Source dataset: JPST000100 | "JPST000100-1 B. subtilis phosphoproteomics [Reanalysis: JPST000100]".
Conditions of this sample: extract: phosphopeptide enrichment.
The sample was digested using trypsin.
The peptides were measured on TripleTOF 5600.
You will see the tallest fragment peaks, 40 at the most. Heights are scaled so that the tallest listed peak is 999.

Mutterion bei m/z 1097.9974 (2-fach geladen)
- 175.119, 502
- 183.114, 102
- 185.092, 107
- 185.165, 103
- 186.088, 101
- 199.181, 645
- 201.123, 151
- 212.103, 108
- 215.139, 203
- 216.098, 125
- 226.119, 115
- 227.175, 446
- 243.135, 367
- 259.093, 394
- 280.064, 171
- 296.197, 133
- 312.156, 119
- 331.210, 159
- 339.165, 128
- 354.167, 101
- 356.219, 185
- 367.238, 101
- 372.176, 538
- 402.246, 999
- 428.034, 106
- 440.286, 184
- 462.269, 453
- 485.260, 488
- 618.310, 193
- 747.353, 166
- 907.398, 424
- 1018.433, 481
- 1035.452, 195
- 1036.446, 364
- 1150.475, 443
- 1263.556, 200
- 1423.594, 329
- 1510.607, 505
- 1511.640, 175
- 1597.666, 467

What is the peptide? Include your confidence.
ILEELSSC[+57.0215]LDQC[+57.0215]ETDAGVR
P(correct): 0.99

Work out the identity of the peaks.
175.119 (y1), 183.114 (internal LS-H2O), 199.181 (a2), 201.123 (internal LS), 215.139 (internal LE-CO), 227.175 (b2), 243.135 (internal LE), 259.093 (internal EE), 331.210 (y3), 354.167 (internal LEE-H2O), 356.219 (b3), 372.176 (internal LEE), 402.246 (y4), 485.260 (b4), 618.310 (y6), 747.353 (y7), 907.398 (y8), 1018.433 (y9-NH3), 1035.452 (y9), 1150.475 (y10), 1263.556 (y11), 1423.594 (y12), 1510.607 (y13), 1597.666 (y14)

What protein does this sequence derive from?
Probable enoyl-CoA hydratase (fadB, P94549), residues 29 to 47.

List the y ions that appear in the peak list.
y1, y3, y4, y6, y7, y8, y9, y10, y11, y12, y13 and y14.

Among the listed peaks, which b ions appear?
b2, b3 and b4.

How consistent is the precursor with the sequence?
Against the calculated m/z of 1098.0014, the error is -3.6 ppm.